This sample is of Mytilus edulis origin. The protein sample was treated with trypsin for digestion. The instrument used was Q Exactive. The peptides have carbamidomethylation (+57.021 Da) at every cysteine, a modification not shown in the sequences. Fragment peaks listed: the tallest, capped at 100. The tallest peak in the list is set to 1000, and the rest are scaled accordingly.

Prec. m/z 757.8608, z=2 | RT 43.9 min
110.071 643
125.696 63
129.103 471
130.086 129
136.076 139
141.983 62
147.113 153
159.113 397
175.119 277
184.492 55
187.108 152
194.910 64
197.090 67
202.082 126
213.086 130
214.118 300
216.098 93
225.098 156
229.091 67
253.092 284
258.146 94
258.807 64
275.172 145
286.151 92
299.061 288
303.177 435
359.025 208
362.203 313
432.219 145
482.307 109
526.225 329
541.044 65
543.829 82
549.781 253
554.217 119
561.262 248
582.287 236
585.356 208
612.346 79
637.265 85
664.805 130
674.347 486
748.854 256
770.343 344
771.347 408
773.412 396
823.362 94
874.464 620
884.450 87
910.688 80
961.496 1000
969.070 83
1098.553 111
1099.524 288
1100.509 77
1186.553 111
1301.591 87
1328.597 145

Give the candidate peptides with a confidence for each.
- SVDDHSTVLEEQR - 0.99

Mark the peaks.
110.071 = imm(H) | 159.113 = a2+ | 175.119 = y1+ | 187.108 = b2+ | 225.098 = int HS | 253.092 = int DH | 286.151 = y2-NH3+ | 303.177 = y2+ | 432.219 = y3+ | 526.225 = a5+ | 549.781 = y9++ | 554.217 = b5+ | 561.262 = y4+ | 664.805 = y11++ | 674.347 = y5+ | 748.854 = parent-H2O++ | 773.412 = y6+ | 823.362 = b8-H2O+ | 874.464 = y7+ | 961.496 = y8+ | 1098.553 = y9+ | 1328.597 = y11+